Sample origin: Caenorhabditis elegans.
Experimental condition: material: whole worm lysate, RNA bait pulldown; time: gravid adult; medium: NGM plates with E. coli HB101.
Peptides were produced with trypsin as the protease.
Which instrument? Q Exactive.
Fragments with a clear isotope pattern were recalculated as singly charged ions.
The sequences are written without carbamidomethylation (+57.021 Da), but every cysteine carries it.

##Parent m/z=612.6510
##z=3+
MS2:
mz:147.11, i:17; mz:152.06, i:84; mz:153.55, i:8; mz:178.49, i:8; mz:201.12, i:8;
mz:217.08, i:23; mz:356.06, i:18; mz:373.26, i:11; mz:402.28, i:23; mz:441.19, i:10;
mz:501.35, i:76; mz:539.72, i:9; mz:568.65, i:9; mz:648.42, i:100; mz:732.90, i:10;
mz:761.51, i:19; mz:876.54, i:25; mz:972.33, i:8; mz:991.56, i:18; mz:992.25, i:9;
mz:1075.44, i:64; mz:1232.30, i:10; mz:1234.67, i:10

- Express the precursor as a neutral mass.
  1834.931 Da = 3 × (m/z − 1.00728).

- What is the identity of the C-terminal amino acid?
  Lysine, i.e. K.

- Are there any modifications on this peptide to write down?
  No modifications to list.

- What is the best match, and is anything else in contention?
  DEKEETIDDLFVVRK
Probability: 0.99

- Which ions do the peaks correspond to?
  y(1): 147.11
a(2): 217.08
y(3): 402.28
y(4): 501.35
y(5): 648.42
y(6): 761.51
y(7): 876.54
y(8): 991.56
b(9): 1075.44

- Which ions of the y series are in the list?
  y1, y3, y4, y5, y6, y7 and y8.